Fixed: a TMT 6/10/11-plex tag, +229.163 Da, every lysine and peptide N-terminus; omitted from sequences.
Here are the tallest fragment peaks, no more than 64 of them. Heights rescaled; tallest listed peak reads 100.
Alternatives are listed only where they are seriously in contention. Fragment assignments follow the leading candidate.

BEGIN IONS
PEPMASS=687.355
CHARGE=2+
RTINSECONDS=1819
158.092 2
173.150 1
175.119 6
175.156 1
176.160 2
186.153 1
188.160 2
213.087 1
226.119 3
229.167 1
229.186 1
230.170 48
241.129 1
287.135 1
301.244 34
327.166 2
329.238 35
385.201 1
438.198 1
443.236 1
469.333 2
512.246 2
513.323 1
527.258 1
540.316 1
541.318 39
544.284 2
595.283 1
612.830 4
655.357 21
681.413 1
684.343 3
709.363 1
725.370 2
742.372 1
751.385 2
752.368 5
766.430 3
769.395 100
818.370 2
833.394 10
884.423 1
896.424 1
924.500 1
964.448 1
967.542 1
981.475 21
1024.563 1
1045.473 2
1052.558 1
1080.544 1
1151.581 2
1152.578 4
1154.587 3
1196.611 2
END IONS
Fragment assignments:
- 158.092: y1-NH3
- 175.119: y1
- 230.170: whole tag
- 287.135: internal QTG
- 301.244: a1
- 327.166: internal PQT
- 329.238: b1
- 438.198: internal PDPQ
- 443.236: y4-CH4SO
- 512.246: internal PQTGQ
- 513.323: a3
- 541.318: b3
- 544.284: y5-CH4SO
- 655.357: prec-CH4SO(2+)
- 766.430: b5
- 769.395: y7-CH4SO
- 833.394: y7
- 884.423: y8-CH4SO
- 924.500: b7
- 981.475: y9-CH4SO
- 1024.563: a8
- 1045.473: y9
- 1052.558: b8
Peptide call: VPDPQTGQM[Oxidation]R
How sure: 99%
Mods: oxidation on M9
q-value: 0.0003
Neutral mass: 1372.695 Da

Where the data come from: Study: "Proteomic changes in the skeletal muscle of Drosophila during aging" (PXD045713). Organism of origin: Drosophila melanogaster. Sample details: run type: fraction series; strain: w1118; material: thorax (skeletal muscle), male; mixed conditions: age 1 week and 8 weeks; fraction: 14. For digestion, trypsin was used. Spectra were recorded on Orbitrap Fusion using HCD fragmentation.